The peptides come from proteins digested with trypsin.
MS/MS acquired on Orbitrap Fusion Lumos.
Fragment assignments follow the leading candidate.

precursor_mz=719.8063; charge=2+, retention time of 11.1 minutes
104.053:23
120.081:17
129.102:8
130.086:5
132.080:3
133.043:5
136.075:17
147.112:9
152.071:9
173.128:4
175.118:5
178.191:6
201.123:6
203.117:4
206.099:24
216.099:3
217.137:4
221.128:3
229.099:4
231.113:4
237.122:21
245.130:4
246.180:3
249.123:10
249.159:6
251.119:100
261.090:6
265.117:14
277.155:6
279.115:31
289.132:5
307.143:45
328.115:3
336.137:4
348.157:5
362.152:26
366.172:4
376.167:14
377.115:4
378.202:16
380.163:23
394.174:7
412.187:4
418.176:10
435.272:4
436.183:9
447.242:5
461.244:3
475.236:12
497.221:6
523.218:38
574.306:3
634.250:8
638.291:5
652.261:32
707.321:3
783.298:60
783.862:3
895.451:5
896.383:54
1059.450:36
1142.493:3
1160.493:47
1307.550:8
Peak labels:
ion	m/z
y1 +K	147.112
y2 +C(cam)	307.143
y3 +E	436.183
y4 +S	523.218
y5 +E	652.261
y6 +M	783.298
y7 +L	896.383
y8 +Y	1059.450
y9 +T	1160.493
y10 +F	1307.550
b2 +MF	279.115
b3 +T	380.163
y1-18	129.102
y1-17	130.086
y2-18	289.132
y3-18	418.176
y5-18	634.250
y9-18	1142.493
b3-18	362.152
b5-18	638.291
a2	251.119
internal LM-28	217.137
internal FT-28	221.128
internal FT-18	231.113
internal TY-28	237.122
internal LM	245.130
internal FT	249.123
internal YL-28	249.159
internal ME	261.090
internal TY	265.117
internal YL	277.155
internal TYL	378.202
internal FTY-18	394.174
internal FTY	412.187
M immonium	104.053
F immonium	120.081
C(cam) immonium	133.043
Y immonium	136.075
Possible sequences:
1) MFTYLMESEC(cam)K, 99%
Molecular formula: C62H95N13O20S3; Theoretical neutral mass: 1437.5978 Da; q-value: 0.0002; Observed mass: 1437.598 Da